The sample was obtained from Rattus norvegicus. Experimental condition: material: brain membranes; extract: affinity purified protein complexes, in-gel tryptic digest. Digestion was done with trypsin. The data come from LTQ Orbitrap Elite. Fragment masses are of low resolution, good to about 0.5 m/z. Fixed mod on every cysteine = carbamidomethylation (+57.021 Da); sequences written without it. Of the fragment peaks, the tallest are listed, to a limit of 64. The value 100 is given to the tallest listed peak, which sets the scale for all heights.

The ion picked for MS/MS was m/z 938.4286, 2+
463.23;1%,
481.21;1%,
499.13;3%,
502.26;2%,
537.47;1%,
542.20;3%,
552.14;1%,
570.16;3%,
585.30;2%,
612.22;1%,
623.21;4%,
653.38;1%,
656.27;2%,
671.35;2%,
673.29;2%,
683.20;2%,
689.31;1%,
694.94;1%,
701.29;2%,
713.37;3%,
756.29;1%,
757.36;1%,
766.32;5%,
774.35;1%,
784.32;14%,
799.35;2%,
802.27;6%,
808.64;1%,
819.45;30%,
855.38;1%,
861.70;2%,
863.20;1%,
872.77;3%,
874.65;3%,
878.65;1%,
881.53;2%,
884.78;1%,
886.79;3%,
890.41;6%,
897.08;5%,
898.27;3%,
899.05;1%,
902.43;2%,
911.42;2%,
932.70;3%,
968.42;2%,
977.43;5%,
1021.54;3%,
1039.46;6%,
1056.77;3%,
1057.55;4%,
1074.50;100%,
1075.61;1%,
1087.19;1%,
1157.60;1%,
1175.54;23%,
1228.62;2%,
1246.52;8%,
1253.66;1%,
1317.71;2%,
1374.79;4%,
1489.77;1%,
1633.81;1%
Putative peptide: IEGSN[+0.9840]GAATPSAPVCGSGSR
Probability: 95%
Formula: C74H122N24O31S
Calculated mass: 1874.8429 Da
Mass error: -0.1 ppm
Share of listed intensity explained: 68%
Cleavages seen: 9 of 19
From protein: SRC kinase signaling inhibitor 1 (Srcin1, Q9QXY2)
Location: 634-653
Order taken from the database: I1-N5, G6-A7, P13-V14, G16-R20
Peak identities: y5 (463.23), b5 (502.26), b6-NH3 (542.20), y6 (623.21), b9-H2O (784.32), y8 (819.45), b10-H2O (881.53), y9 (890.41), y10 (977.43), b12-H2O (1039.46), y11 (1074.50), y11+i (1075.61), y12 (1175.54), y13 (1246.52), y15 (1374.79)